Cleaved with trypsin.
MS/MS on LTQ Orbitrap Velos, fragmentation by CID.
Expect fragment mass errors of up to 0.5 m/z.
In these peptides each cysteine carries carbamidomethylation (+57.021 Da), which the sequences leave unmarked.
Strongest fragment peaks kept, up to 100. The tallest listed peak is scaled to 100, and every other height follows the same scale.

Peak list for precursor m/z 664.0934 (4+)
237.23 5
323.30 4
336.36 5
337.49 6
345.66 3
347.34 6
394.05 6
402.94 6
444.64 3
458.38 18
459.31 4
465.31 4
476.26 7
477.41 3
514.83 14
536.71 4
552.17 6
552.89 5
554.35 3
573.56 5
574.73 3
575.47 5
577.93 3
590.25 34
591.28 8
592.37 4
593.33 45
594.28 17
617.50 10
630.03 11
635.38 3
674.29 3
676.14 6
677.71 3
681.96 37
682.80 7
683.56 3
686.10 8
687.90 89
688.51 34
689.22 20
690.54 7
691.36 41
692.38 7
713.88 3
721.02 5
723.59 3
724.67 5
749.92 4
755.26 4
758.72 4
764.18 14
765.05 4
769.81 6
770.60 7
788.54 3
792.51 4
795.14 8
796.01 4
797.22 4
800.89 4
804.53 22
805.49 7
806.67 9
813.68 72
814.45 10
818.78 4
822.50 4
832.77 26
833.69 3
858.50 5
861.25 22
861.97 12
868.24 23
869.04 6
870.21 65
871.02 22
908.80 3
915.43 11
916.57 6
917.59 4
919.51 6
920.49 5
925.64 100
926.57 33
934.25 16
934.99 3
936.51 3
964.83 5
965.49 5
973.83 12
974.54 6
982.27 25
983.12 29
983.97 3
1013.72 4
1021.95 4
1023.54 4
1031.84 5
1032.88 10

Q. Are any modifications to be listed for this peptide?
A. No modification to report.

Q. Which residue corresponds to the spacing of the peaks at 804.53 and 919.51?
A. The difference is 114.98, which corresponds to aspartate (D), residue mass 115.03.

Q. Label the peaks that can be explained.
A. y3 +GDR = 347.34; y4 +E = 476.26; y5 +N = 590.25; y6 +T = 691.36; y7 +L = 804.53; y8 +D = 919.51; y13 2+ = 764.18; y14 2+ +V = 813.68; y15 2+ +I = 870.21; y16 2+ +Q = 934.25; y18 3+ +PP = 687.90; y21 3+ +VEQ = 806.67; b2 +VH = 237.23; b3 +V = 336.36; b4 +E = 465.31; b5 +Q = 593.33; b6 +P = 690.54; b8 +PQ = 915.43; b9 2+ +I = 514.83; b14 2+ = 832.77; b15 2+ +A = 868.24; b16 2+ +D = 925.64; b17 2+ +L = 982.27; b18 2+ +T = 1032.88; b8 2+ or y4-H2O = 458.38; b12-H2O 2+ or y18-H2O 3+ = 681.96; y4 isotope = 477.41; y5 isotope = 591.28; b5 isotope = 594.28; y6 isotope = 692.38; y7 isotope = 805.49; b8 isotope = 916.57

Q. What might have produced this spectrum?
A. VHVEQPPQIVRPPWADLTNEGDR
Confidence in the match: 0.99

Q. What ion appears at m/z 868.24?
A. mz=868.24; ion=b15 2+; description=the first 15 residues (VHVEQPPQIVRPPWA), charge 2+